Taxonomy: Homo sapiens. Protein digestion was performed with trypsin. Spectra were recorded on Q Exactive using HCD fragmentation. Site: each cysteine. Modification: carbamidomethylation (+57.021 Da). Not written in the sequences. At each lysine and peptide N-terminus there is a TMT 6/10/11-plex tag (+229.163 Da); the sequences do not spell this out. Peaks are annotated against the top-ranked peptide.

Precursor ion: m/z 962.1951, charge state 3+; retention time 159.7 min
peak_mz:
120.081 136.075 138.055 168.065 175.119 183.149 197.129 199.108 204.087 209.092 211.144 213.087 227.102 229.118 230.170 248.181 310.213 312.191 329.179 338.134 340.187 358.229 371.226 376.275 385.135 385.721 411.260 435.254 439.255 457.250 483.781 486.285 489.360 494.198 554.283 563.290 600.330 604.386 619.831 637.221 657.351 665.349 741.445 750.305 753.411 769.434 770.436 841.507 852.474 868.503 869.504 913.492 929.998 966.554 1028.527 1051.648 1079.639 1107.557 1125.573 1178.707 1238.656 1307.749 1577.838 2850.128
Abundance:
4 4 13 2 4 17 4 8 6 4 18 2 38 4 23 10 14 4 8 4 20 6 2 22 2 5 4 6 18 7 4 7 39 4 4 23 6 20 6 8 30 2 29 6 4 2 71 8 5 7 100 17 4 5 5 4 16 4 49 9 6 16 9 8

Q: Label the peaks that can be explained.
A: 376.275 y1 | 489.360 y2 | 604.386 y3 | 741.445 y4 | 371.226 y4^2 | 913.492 y6 | 457.250 y6^2 | 1028.527 y7 | 1125.573 y8 | 563.290 y8^2 | 1238.656 y9 | 619.831 y9^2 | 1577.838 y12 | 358.229 b1 | 486.285 b2 | 600.330 b3 | 657.351 b4 | 770.436 b5 | 869.504 b6 | 966.554 b7 | 1079.639 b8 | 1178.707 b9 | 1307.749 b10 | 1107.557 y8-H2O | 554.283 y8-H2O^2 | 753.411 b5-NH3 | 852.474 b6-NH3 | 841.507 a6 | 1051.648 a8 | 183.149 internal-PI-CO | 197.129 internal-VP | 199.108 internal-EP-CO | 209.092 internal-EP-H2O | 211.144 internal-PI | 213.087 internal-PD | 227.102 internal-EP | 229.118 internal-VE | 310.213 internal-IVP | 340.187 internal-PEI | 385.135 internal-PDGD | 439.255 internal-PIVE | 637.221 internal-PDGDHD | 665.349 internal-PIVEPE | 230.170 tag ion

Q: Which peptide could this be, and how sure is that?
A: QQNGIVPIVEPEILPDGDHDLK, probability 0.99

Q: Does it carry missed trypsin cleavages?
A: No missed cleavages.

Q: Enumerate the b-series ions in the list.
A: b1, b2, b3, b4, b5, b6, b7, b8, b9 and b10.

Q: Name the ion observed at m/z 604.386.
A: What appears at m/z 604.386 is y3, namely the last 3 residues (DLK), charge 1+.

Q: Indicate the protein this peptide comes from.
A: Fructose-bisphosphate aldolase C (ALDOC, P09972), residues 179 to 200; it is shared, with other genes numbering 1.